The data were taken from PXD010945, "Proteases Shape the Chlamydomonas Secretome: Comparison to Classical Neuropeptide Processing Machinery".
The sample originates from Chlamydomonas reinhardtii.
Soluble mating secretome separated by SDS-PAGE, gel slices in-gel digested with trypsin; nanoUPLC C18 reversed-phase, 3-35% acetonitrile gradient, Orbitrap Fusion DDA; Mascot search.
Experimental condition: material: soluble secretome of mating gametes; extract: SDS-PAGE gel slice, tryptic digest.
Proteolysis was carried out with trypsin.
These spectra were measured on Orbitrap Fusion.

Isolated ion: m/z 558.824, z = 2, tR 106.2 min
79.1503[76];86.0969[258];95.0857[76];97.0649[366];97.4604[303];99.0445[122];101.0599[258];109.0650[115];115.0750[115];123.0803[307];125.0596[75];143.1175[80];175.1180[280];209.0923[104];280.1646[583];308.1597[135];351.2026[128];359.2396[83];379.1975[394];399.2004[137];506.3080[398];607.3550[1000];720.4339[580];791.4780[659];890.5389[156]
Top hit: EPVALTFALR
Certainty: almost certain
Next best: none close
Calculated monoisotopic mass: 1115.6339 Da
Matched intensity: 60%
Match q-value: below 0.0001
Protein: DNA sliding clamp PCNA (CHLRE_12g515850v5, A8JHX0)
Protein positions: 201-210
Species: Chlamydomonas reinhardtii
Observed mass: 1115.633 Da
Order not fixed by the main ion series: E1-P2, A8-L9
Explained peaks: 175.1180 (y1), 359.2396 (y3), 506.3080 (y4), 607.3550 (y5), 720.4339 (y6), 791.4780 (y7), 890.5389 (y8), 209.0923 (b2-H2O), 308.1597 (b3-H2O), 379.1975 (b4-H2O), 86.0969 (immonium L/I)